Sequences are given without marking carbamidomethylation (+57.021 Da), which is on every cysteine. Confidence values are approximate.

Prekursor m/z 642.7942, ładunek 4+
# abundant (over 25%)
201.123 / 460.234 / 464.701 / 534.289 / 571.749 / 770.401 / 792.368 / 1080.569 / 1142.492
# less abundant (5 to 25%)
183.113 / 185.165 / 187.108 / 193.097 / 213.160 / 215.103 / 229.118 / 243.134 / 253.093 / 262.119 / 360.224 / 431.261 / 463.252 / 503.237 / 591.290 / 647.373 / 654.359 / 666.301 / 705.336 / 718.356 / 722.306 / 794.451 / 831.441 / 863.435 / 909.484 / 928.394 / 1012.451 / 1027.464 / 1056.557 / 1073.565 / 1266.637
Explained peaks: 360.224: y3 +NVK | 431.261: y4 +A | 591.290: y5 +C | 705.336: y6 +N | 792.368: y7 +S | 1012.451: y9 +GY | 253.093: b2 +DH | 503.237: b4 +LH | 666.301: b5 +Y | 928.394: b7 +FD | 464.701: b7(2+) | 1027.464: b8 +V | 1142.492: b9 +D | 571.749: b9(2+) | 722.306: b12(2+) +VSD
Peptide call: DHLHYFDVDVSDLGYSNCANVK (0.99)
Formula: C112H162N30O38S
Precursor error: +3.5 ppm
Bonds covered: 13 of 21
Source protein: Fungal lipase-type domain-containing protein (CELE_T21H3.1, H2KZV5)
Residues: 283-304
Precursor neutral mass: 2567.148 Da
Residues whose order the peaks leave open: D1-H2, L3-H4, F6-D7, V10-D12, G14-Y15, N20-K22

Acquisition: The study's record names Caenorhabditis elegans and Homo sapiens. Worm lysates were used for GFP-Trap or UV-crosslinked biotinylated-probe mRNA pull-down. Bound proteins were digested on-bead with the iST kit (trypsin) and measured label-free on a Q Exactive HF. Proteins were proteolysed with trypsin. Spectra were recorded on Q Exactive HF using HCD fragmentation.